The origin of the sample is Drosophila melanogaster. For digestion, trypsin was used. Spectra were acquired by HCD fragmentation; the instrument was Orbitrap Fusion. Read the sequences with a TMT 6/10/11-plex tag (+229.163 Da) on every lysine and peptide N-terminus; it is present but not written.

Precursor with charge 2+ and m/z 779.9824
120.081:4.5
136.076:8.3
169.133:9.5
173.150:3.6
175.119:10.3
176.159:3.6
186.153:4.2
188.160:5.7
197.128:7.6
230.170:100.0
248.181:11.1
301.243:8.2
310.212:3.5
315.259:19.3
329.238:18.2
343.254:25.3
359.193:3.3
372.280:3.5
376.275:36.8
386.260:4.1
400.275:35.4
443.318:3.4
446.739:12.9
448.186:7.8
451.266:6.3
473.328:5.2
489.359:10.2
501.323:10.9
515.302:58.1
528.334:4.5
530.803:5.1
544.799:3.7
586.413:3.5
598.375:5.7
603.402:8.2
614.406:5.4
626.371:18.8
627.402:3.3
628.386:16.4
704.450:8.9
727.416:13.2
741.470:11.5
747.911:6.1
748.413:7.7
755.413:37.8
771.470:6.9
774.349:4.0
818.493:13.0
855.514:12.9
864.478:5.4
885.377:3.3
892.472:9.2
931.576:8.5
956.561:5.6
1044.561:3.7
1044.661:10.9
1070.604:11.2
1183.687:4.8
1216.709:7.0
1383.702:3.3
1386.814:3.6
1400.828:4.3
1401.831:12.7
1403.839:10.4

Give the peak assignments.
{"cleaved tag": 230.170, "a1": 315.259, "b1": 343.254, "a2": 372.280, "y1": 376.275, "b2": 400.275, "y2": 489.359, "b3": 515.302, "y3": 603.402, "b4": 628.386, "y4": 704.450, "b5": 741.470, "precursor-NH3²⁺": 771.470, "y5": 818.493, "b6": 855.514, "y6": 931.576, "b7": 956.561, "y7": 1044.661, "b8": 1070.604, "b9": 1183.687, "y9": 1216.709}

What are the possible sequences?
LGDILNTNIK (firm, 99%)

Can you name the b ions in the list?
b1, b2, b3, b4, b5, b6, b7, b8 and b9.

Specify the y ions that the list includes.
y1, y2, y3, y4, y5, y6, y7 and y9.

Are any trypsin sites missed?
The peptide contains none.

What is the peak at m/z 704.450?
Identity of m/z 704.450: y4 - the last 4 residues (TNIK), charge 1+.